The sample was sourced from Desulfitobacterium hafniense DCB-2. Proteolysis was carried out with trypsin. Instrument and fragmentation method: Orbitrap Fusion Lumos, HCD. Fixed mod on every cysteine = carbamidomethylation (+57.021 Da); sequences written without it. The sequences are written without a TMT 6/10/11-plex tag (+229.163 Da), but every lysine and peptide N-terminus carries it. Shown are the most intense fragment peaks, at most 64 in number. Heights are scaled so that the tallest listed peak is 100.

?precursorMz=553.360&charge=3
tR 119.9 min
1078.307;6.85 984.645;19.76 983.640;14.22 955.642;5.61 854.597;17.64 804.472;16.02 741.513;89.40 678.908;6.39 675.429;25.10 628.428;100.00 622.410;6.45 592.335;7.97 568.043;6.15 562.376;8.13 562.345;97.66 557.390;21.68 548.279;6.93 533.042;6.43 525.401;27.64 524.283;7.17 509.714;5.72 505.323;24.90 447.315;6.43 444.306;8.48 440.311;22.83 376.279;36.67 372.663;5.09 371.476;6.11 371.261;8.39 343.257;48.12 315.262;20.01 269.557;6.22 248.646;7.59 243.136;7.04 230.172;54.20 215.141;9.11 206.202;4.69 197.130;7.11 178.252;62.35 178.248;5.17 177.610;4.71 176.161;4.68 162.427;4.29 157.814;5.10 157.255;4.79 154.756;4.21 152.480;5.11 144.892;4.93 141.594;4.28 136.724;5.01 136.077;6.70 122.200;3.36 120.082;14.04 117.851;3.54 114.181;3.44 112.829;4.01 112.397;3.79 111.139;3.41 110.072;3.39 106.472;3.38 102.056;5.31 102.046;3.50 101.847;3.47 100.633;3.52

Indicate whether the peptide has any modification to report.
No, none.

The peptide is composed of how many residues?
Peptide length = 11 residues.

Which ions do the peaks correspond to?
y1 +K (376.279); y2 +E (505.323); y3 +G (562.345); y4 +I (675.429); y5 +E (804.472); b1 +L (343.257); b2 +T (444.306); b3 +L (557.390); b4 +A (628.428); b5 +L (741.513); b6 +I (854.597); b7 +E (983.640); a1 (315.262); a7 (955.642); internal-TL-H2O (197.130); internal-TL (215.141); internal-IE (243.136); imm. E (102.056); intact tag (230.172)

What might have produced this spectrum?
  LTLALIEIGEK (prob. 99%)

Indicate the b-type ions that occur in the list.
b1, b2, b3, b4, b5, b6 and b7.

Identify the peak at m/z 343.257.
At m/z 343.257 the ion is b1, which denotes the first residue (L), charge 1+.

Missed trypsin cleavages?
Zero.